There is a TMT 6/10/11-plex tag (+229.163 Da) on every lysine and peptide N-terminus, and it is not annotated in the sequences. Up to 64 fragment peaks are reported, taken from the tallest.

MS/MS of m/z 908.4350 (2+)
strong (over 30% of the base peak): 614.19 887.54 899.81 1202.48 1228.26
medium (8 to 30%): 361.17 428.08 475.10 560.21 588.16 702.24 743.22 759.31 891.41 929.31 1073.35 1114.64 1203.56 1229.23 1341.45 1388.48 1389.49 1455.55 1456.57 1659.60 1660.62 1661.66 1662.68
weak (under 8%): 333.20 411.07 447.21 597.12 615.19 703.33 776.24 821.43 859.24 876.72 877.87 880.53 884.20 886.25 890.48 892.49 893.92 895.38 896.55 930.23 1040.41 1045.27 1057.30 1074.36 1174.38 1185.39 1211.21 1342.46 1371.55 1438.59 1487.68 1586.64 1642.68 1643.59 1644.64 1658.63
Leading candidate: MNINGQWEGEVN(-17.03)GR (favoured)
Neutral mass: 1814.855 Da
Marked peaks: 333.20 -> a_1+, 361.17 -> b_1+, 411.07 -> y_4-NH3+, 428.08 -> y_4+, 447.21 -> a_2+, 475.10 -> b_2+, 560.21 -> a_3+, 588.16 -> b_3+, 597.12 -> y_6-NH3+, 614.19 -> y_6+, 615.19 -> y_6+ isotope, 702.24 -> b_4+, 703.33 -> b_4+ isotope, 743.22 -> y_7+, 759.31 -> b_5+, 887.54 -> b_6+, 899.81 -> prec-H2O++, 929.31 -> y_8+, 930.23 -> y_8+ isotope, 1040.41 -> y_9-NH3+, 1057.30 -> y_9+, 1073.35 -> b_7+, 1074.36 -> b_7+ isotope, 1185.39 -> b_8-NH3+, 1202.48 -> b_8+, 1203.56 -> b_8+ isotope, 1228.26 -> y_11+, 1229.23 -> y_11+ isotope, 1341.45 -> y_12+, 1342.46 -> y_12+ isotope, 1371.55 -> b_10-NH3+, 1388.48 -> b_10+, 1389.49 -> b_10+ isotope, 1438.59 -> y_13-NH3+, 1455.55 -> y_13+, 1456.57 -> y_13+ isotope, 1487.68 -> b_11+

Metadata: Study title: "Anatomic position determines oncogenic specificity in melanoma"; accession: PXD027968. Sampled organism(s): Homo sapiens. Experimental condition: strain: WM3918; material: melanoma cells; genotype: CRKL overexpression; extract: anti-V5 immunoprecipitation; multiplexed groups: V5-tagged CRKL bait (6 replicates) and untagged CRKL control (5 replicates). The digesting enzyme was trypsin. Mass spectrometer Orbitrap Fusion Lumos, fragmentation CID. Fragment tolerance: 0.5 m/z.